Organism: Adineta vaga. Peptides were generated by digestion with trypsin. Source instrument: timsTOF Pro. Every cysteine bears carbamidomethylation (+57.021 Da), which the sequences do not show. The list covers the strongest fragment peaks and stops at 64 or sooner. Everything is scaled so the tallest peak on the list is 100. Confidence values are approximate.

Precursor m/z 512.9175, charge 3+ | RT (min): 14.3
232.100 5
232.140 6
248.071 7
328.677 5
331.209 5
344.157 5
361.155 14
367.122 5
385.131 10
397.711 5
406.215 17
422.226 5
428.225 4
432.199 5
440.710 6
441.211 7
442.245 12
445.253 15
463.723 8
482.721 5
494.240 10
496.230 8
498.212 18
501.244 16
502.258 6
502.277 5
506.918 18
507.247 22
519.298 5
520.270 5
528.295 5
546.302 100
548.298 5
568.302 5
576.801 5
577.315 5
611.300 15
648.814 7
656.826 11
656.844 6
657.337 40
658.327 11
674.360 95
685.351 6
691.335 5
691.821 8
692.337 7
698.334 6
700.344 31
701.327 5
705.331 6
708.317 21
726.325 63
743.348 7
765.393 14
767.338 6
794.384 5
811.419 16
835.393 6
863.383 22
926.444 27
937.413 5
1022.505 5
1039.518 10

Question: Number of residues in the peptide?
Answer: 13 residues.

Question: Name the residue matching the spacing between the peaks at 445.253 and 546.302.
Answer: The spacing comes out at 101.049. That corresponds to threonine (T), residue mass 101.048.

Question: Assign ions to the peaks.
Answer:
* 232.140 = y2+
* 248.071 = int SC
* 328.677 = y6-H2O++
* 331.209 = y3+
* 344.157 = int QTN
* 361.155 = int SCL
* 367.122 = b3-H2O+
* 385.131 = b3+
* 406.215 = y7++
* 428.225 = y4-NH3+
* 432.199 = b7++
* 445.253 = y4+
* 463.723 = y8++
* 494.240 = int LDHQ
* 496.230 = b8++
* 498.212 = b4+
* 506.918 = p-H2O+++
* 507.247 = p-NH3+++
* 520.270 = y9++
* 528.295 = y5-H2O+
* 546.302 = y5+
* 568.302 = y10-NH3++
* 611.300 = b5+
* 656.826 = y11++
* 657.337 = y6-NH3+
* 674.360 = y6+
* 691.335 = y12-H2O++
* 691.821 = y12-NH3++
* 698.334 = a6+
* 700.344 = y12++
* 708.317 = b6-H2O+
* 726.325 = b6+
* 794.384 = y7-NH3+
* 811.419 = y7+
* 835.393 = a7+
* 863.383 = b7+
* 926.444 = y8+
* 1022.505 = y9-NH3+
* 1039.518 = y9+

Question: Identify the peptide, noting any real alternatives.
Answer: {"HSCLLDHQTNVGR": "secure, 99%"}

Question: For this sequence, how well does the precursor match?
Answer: The calculated m/z comes out at 512.9160, for an error of +2.8 ppm.

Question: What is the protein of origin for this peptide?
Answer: Adenine DNA glycosylase (EDS130_LOCUS30800, A0A815DZB6, Adineta ricciae), residues 313 to 325 (shared; other genes: 2).